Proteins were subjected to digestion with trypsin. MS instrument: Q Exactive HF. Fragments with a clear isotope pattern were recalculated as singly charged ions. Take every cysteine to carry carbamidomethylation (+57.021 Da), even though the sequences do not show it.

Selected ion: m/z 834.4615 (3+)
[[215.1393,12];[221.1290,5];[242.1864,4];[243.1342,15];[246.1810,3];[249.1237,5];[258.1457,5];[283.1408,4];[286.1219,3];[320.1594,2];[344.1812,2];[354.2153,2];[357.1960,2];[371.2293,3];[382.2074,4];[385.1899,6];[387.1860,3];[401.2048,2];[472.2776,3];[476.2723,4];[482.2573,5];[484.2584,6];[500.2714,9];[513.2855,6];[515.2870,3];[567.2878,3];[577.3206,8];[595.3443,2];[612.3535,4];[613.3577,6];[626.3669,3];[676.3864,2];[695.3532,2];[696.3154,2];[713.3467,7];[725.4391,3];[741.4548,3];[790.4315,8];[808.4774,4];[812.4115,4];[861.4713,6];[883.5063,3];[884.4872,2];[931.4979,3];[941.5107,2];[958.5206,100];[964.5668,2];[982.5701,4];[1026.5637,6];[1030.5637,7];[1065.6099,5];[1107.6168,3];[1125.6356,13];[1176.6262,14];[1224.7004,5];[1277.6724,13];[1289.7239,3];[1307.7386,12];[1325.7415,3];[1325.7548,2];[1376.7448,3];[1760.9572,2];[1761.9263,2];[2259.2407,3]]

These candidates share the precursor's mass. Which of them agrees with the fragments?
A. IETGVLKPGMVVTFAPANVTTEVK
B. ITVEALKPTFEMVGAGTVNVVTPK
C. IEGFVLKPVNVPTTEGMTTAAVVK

Answer: A
Matched b and y ion counts: 23 for A, 1 for B and 3 for C.

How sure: secure, 99%
Fragment annotation: y9 (958.5206); b2 (243.1342); y11 (1176.6262); b11 (1125.6356); y12 (1277.6724); a2 (215.1393); b13-H2O (1307.7386); b5 (500.2714); y5 (577.3206); y7 (790.4315); b6 (613.3577); int PGMVV (484.2584); int PGMV (385.1899); b10 (1026.5637); y8 (861.4713); int TGV (258.1457); b5-H2O (482.2573); int TF-CO (221.1290); b12 (1224.7004); int TF (249.1237); int PAN (283.1408); int PANV (382.2074); int LK (242.1864); y4 (476.2723); y22 (2259.2407); b7 (741.4548); y2 (246.1810); b7^2+ (371.2293); int PGM (286.1219); a5 (472.2776); b11-H2O (1107.6168); y13 (1376.7448); int ETGV (387.1860); y10^2+ (515.2870); b3 (344.1812); int TFA (320.1594); b6-H2O (595.3443); y6 (676.3864); b4 (401.2048); b13 (1325.7548)